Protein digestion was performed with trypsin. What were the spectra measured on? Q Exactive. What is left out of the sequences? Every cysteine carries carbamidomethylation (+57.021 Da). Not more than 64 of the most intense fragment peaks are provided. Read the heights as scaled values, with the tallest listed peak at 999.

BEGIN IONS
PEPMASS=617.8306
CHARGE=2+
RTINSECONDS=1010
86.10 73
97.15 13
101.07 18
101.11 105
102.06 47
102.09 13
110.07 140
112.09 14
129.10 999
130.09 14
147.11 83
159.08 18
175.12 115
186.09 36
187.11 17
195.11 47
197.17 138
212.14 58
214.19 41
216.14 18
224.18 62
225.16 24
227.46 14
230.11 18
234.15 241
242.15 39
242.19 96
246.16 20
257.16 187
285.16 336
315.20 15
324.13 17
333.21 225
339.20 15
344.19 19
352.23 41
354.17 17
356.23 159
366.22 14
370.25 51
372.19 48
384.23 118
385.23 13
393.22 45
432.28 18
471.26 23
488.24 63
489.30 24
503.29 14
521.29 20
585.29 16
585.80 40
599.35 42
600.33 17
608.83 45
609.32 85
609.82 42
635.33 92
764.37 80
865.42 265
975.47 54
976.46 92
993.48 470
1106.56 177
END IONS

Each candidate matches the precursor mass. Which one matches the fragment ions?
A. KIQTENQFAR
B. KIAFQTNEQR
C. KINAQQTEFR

Choose A, KIQTENQFAR.

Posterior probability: 99%
Peaks accounted for:
993.48,y_8
865.42,y_7
1106.56,y_9
175.12,y_1
101.11,a_1
242.19,b_2
976.46,y_8-NH3
635.33,y_5
609.32,prec-NH3 2+
764.37,y_6
86.10,immonium L/I
488.24,y_8-H2O 2+
224.18,b_2-H2O
975.47,y_8-H2O
370.25,b_3
102.06,immonium E
393.22,y_3
608.83,prec-H2O 2+
352.23,b_3-H2O
214.19,a_2
225.16,b_2-NH3
246.16,y_2
521.29,y_4
101.07,immonium Q
600.33,b_5
112.09,immonium R-NH3